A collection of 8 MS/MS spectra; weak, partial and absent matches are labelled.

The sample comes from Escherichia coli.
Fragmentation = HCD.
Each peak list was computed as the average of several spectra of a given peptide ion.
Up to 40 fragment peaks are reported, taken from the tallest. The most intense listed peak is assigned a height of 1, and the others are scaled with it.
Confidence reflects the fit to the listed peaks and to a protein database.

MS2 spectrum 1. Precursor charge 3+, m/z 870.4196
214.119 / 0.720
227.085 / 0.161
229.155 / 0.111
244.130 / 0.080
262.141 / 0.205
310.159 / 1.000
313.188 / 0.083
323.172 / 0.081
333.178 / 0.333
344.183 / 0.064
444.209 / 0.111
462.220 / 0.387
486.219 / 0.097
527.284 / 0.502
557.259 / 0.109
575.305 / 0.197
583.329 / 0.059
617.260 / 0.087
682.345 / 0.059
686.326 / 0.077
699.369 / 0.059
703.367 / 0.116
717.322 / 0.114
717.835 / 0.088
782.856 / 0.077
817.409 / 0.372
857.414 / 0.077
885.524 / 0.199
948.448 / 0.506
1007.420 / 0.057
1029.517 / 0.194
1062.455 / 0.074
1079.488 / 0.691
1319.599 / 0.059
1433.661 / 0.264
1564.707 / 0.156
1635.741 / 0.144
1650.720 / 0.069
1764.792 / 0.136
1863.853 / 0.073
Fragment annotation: b2 = 214.119, y9 = 1079.488, y8 = 948.448, y4 = 462.220, y7 = 817.409, y3 = 333.178, y2 = 262.141, y5 = 575.305, y6 = 703.367, y4-H2O = 444.209, b3 = 313.188, y2-H2O = 244.130, y9-NH3 = 1062.455, b7-NH3 = 682.345, b7 = 699.369
Suggested sequence: VNVGDTLC[+57.0215]IVEAMKMMNQIEADK
Certainty: confident, 99%
Alternatives: none
Molecular formula: C108H185N29O37S4 | Bond coverage: 11 of 22 | Protein match: Biotin carboxyl carrier protein of acetyl-CoA carboxylase (accB, P0ABD8)

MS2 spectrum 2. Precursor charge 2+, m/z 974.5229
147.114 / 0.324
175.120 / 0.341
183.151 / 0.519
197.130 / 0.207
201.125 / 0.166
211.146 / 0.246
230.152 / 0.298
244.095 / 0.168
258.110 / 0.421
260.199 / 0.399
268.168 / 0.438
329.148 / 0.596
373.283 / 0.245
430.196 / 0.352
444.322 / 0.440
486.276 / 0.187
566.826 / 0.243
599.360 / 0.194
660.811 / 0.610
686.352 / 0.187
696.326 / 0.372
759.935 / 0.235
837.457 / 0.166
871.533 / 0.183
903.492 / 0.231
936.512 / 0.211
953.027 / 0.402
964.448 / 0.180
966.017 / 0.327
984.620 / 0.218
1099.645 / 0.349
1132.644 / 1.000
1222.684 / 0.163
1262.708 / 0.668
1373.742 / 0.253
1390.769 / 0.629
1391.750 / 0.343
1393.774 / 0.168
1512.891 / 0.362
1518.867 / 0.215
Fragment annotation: y11 = 1262.708, y12 = 1390.769, b11 2+ = 660.811, b3 = 329.148, y4 = 444.322, b2 = 258.110, y2 = 260.199, b12 2+ = 696.326, b4 = 430.196, y10 = 1099.645, y12 isotope = 1391.750, precursor-NH3 2+ = 966.017, y1 = 147.114, TK internal = 230.152, y12-NH3 = 1373.742, y3 = 373.283, y13 2+ = 759.935, y16 2+ = 903.492, y9 = 984.620, y13 = 1518.867, b6 = 686.352, y8 = 871.533, b8 = 964.448, NE internal = 244.095
Suggested sequence: [+43.0058]-VDATKQYDINEAIALLK
Certainty: confident, 99%
Alternatives: none
Molecular formula: C86H142N22O29 | Bond coverage: 15 of 16 | Protein match: Large ribosomal subunit protein uL1 (rplA, P0A7L0)

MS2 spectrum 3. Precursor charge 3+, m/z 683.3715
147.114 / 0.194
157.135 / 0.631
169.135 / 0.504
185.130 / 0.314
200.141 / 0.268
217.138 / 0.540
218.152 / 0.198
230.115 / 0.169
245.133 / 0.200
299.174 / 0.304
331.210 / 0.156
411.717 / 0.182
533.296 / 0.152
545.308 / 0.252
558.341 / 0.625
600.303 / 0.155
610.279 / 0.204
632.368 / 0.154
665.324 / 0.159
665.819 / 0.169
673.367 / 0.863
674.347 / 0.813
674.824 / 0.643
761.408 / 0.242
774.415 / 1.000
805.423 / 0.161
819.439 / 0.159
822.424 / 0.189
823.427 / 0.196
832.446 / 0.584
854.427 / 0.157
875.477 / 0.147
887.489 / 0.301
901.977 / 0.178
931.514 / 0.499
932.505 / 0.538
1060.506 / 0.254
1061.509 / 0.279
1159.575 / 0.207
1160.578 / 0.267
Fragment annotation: a2 = 157.135, y8 = 832.446, y17 2+ = 932.505, y9 = 931.514, b2 = 185.130, b3 = 299.174, y2-H2O = 200.141, y7 = 761.408, y2 = 218.152, y1 = 147.114, b7 = 805.423, y6 = 632.368, y5 = 533.296, y16 2+ = 875.477
Suggested sequence: ALNLQDKQAIVAEVSEVAK with a sodium ion in place of a proton (+21.982 Da); the site is not settled
Certainty: confident, 99%
Alternatives: none
Protein match: Large ribosomal subunit protein uL10 (rplJ, P0A7J3)

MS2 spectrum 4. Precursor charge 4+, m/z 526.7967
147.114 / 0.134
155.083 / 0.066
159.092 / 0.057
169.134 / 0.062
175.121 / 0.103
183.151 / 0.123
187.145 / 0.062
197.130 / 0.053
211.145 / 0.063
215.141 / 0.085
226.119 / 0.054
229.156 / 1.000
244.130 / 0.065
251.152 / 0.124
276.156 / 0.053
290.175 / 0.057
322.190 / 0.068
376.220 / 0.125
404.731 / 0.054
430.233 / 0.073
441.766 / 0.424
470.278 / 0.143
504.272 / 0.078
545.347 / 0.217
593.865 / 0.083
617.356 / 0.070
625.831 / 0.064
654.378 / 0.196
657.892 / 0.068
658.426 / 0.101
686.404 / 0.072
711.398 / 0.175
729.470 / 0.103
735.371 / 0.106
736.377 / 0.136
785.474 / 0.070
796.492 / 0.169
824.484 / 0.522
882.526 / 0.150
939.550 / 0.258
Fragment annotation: y1 = 147.114, b2 = 251.152, y4 = 504.272, y5 = 617.356, y2 = 276.156
Suggested sequence: LHIGDGLEKGVTIGPLIDEK
Certainty: fairly confident, 90%
Alternatives: none
Molecular formula: C94H158N24O30 | Bond coverage: 5 of 19

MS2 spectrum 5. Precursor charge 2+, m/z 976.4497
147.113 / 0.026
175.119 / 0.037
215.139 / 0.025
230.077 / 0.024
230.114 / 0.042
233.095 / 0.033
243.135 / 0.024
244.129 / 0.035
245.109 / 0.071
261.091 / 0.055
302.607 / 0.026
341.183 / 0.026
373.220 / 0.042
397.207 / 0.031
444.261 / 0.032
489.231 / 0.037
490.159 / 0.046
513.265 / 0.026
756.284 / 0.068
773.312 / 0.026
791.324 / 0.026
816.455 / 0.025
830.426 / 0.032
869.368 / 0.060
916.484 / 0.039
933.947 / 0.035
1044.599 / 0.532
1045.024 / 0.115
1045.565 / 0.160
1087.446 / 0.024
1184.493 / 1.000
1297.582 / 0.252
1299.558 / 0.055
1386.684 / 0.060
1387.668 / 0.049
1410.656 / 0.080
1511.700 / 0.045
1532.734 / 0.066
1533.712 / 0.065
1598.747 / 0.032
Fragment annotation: b2 = 261.091, b4 = 490.159, y3 = 373.220, y1 = 175.119, a2 = 233.095, y4 = 444.261, b7 = 791.324, b7-H2O = 773.312
Suggested sequence: MENDSTLLPSM[+15.9949]LC[+57.0215]APTR
Certainty: fairly confident, 90%
Alternatives: none
Molecular formula: C79H134N22O29S3 | Bond coverage: 6 of 16 | Protein match: Uncharacterized chaperone protein YegD (yegD, P36928)

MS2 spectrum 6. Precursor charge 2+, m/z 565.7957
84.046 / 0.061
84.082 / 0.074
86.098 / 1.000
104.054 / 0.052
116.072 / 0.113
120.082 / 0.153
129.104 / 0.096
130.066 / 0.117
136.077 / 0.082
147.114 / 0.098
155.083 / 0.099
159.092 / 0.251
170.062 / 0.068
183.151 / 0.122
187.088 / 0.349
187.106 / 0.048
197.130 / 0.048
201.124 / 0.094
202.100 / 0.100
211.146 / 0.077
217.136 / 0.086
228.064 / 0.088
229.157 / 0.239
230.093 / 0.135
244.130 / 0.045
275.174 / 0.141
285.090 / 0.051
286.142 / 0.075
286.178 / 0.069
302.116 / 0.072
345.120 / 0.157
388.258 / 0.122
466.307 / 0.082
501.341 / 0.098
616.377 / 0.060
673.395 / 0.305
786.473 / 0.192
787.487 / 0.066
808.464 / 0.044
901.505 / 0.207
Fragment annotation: immonium L/I = 86.098, y7 = 673.395, immonium W = 159.092, y9 = 901.505, y8 = 786.473, b2 = 345.120, y3 = 275.174, b1 = 230.093, y4 = 388.258, a1 = 202.100, y1 = 147.114, y5 = 501.341, y1-H2O = 129.104, y2-NH3 = 201.124, DLG internal = 286.142, immonium K-NH3 = 84.082, y8 isotope = 787.487, y6 = 616.377
Suggested sequence: [+43.0058]-WDLGDILGAK
Certainty: confident, 99%
Alternatives: none
Molecular formula: C51H79N13O16 | Bond coverage: 8 of 9 | Protein match: Lysine--tRNA ligase (lysS, P0A8N3)

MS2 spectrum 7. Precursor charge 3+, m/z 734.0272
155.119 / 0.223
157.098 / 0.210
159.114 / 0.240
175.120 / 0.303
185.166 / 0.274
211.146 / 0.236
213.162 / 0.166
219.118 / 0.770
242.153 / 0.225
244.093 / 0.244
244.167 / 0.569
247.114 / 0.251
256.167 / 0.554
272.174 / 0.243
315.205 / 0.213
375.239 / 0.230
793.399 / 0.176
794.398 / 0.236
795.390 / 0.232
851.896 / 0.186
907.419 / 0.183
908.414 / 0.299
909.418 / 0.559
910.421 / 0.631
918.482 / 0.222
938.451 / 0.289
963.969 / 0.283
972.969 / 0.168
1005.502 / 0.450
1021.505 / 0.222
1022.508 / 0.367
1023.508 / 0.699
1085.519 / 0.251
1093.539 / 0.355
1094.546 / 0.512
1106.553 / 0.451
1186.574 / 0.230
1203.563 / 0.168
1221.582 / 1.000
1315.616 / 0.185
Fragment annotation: y2 = 244.167, b3 = 256.167, y18 2+ = 1022.508, y8 = 938.451, y17-H2O 2+ = 963.969, y9 = 1085.519, y10 = 1186.574, y3 = 315.205, b2 = 157.098, y15 2+ = 851.896, y11 = 1315.616, y16-H2O 2+ = 907.419, y17 2+ = 972.969
Suggested sequence: VGVLQ[+0.9840]GTTQETFGNEHWAPK
Certainty: leaning, 80%
Alternatives: VGVLQGTTQ[+0.9840]ETFGNEHWAPK - doubtful, 10%
These differ only in where the modification sits.
Protein match: Histidine-binding periplasmic protein (hisJ, P0AEU0)

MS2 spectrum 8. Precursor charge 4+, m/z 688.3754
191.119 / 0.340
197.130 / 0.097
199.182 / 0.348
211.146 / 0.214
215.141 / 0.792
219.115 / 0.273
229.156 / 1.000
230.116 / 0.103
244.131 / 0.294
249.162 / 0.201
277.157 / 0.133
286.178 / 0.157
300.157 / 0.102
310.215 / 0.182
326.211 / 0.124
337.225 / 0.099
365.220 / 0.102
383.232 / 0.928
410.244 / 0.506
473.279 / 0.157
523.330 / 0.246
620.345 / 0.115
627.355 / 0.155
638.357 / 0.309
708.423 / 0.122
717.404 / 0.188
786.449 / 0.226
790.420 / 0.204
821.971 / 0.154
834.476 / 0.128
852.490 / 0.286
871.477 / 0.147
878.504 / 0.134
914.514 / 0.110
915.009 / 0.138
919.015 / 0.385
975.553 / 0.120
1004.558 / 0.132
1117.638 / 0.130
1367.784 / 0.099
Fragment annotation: a2 = 191.119, b2 = 219.115, y14 2+ = 786.449, y15 2+ = 821.971, y17 2+ = 915.009, y8 = 1004.558, y9 = 1117.638, y12 2+ = 708.423
Suggested sequence: AFLYALATAGQ[+0.9840]AGVANLLNLIEKEMK
Certainty: fairly confident, 90%
Alternatives: none
Molecular formula: C125H204N30O37S | Bond coverage: 7 of 25 | Protein match: L-lactate dehydrogenase (lldD, P33232)